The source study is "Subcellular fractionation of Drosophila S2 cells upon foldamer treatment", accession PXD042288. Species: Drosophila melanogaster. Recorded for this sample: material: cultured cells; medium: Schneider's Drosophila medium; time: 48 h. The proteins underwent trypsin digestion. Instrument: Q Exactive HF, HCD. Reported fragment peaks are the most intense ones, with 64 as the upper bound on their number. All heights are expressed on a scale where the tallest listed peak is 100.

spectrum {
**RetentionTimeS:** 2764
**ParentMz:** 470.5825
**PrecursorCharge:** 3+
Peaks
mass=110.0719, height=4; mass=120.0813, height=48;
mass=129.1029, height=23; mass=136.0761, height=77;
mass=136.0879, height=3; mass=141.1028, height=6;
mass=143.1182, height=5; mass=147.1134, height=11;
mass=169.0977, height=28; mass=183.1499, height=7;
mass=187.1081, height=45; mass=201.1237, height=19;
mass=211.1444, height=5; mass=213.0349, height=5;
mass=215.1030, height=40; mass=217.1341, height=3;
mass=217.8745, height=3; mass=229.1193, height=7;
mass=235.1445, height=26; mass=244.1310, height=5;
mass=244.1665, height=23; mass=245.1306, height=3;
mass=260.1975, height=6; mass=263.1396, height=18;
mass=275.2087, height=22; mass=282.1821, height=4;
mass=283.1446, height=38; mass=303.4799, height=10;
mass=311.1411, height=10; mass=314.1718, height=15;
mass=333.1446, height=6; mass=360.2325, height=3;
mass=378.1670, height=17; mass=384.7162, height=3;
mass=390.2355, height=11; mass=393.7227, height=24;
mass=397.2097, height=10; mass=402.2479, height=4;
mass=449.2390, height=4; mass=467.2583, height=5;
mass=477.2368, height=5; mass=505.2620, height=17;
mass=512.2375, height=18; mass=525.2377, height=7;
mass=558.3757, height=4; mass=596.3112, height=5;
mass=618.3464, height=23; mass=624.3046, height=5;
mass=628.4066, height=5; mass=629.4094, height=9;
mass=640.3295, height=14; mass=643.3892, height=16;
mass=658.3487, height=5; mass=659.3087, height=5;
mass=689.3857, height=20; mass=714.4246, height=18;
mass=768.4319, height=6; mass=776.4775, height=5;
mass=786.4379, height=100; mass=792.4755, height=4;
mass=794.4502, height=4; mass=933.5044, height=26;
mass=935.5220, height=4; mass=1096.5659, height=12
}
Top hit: VDVYFPAIDDKK
Chance of being right: 99%
Elemental formula: C66H100N14O20; Calculated mass: 1408.7238 Da; Precursor mass error: +1.3 ppm; Share of listed intensity explained: 83%; Species: Drosophila melanogaster; Observed mass: 1408.726 Da; Order taken from the database: V1-D2
Peak annotations: [(147.1134, "y1"), (275.2087, "y2"), (390.2355, "y3"), (505.2620, "y4"), (618.3464, "y5"), (689.3857, "y6"), (786.4379, "y7"), (393.7227, "y7^2+"), (933.5044, "y8"), (467.2583, "y8^2+"), (1096.5659, "y9"), (215.1030, "b2"), (314.1718, "b3"), (477.2368, "b4"), (624.3046, "b5"), (129.1029, "y1-H2O"), (244.1310, "y4-H2O^2+"), (768.4319, "y7-H2O"), (384.7162, "y7-H2O^2+"), (187.1081, "a2"), (449.2390, "a4"), (596.3112, "a5"), (141.1028, "int PA-CO"), (169.0977, "int PA"), (201.1237, "int ID-CO"), (217.1341, "int FP-CO"), (229.1193, "int ID"), (235.1445, "int VY-CO"), (245.1306, "int FP"), (263.1396, "int VY"), (282.1821, "int PAI"), (283.1446, "int YF-CO"), (311.1411, "int YF"), (378.1670, "int DVY"), (397.2097, "int PAID"), (512.2375, "int PAIDD"), (525.2377, "int DVYF"), (640.3295, "int PAIDDK"), (120.0813, "immonium F"), (136.0761, "immonium Y")]